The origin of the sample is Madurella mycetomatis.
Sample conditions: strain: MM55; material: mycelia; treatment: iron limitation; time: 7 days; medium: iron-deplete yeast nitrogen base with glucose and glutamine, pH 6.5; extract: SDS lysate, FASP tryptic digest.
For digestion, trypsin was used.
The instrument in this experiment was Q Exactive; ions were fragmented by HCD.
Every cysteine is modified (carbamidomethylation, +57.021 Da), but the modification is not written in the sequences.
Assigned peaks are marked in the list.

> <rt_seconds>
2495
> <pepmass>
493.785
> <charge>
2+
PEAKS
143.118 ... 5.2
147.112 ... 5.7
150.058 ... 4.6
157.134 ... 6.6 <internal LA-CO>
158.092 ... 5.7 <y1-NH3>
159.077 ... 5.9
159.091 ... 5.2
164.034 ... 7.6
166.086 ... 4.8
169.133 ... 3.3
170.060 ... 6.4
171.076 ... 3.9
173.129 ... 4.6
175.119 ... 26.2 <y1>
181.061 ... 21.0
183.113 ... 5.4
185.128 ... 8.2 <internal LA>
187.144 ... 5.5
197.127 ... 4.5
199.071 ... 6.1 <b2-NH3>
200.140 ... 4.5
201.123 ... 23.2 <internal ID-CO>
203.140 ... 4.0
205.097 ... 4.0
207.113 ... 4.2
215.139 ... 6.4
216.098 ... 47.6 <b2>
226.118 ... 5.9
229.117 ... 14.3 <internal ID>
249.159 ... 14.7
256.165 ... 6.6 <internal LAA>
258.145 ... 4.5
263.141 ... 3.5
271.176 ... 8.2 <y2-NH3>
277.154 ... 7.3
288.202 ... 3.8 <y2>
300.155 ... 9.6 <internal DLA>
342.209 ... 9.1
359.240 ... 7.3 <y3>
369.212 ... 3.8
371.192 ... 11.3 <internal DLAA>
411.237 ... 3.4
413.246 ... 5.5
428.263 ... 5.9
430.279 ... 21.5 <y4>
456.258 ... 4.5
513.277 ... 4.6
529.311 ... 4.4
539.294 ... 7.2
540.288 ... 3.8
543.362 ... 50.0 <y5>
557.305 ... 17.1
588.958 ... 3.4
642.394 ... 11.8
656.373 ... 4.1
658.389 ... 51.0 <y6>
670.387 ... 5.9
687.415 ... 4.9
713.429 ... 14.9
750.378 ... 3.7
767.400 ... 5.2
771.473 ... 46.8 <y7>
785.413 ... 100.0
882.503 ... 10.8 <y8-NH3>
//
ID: SQIDLAALR
Reliability: secure, 99%
Modified residues: none; Monoisotopic mass: 985.5556 Da; Matched intensity: 49%; Bond coverage: 7 of 8; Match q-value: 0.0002; Protein: Thiamine pathway transporter THI73 (MMYC01_200399, A0A175WH00); Residues: 46-54; Order not shown by the fragments: S1-Q2